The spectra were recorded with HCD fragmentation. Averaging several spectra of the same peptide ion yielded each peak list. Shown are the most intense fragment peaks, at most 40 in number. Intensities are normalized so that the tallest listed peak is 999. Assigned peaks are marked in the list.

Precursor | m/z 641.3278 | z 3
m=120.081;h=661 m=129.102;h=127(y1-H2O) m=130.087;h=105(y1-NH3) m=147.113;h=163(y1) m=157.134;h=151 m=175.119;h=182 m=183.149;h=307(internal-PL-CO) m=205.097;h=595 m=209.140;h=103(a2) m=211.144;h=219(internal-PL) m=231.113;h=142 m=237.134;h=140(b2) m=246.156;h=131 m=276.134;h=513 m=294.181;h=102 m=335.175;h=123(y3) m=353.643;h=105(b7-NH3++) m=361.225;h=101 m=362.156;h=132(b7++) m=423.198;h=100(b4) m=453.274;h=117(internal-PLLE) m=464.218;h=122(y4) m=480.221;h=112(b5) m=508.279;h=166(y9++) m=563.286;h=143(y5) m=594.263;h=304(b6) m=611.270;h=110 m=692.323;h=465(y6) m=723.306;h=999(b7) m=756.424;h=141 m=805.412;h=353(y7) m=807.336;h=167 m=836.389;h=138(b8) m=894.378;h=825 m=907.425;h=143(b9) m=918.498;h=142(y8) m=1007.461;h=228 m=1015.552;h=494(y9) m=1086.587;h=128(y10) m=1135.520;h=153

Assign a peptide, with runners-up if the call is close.
HVDAGNEIAPLLEVEGMK (confidence 99%)

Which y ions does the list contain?
y1, y3, y4, y5, y6, y7, y8, y9 and y10.

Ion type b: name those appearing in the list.
b2, b4, b5, b6, b7, b8 and b9.

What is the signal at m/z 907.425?
m/z 907.425: b9, the first 9 residues (HVDAGNEIA), charge 1+.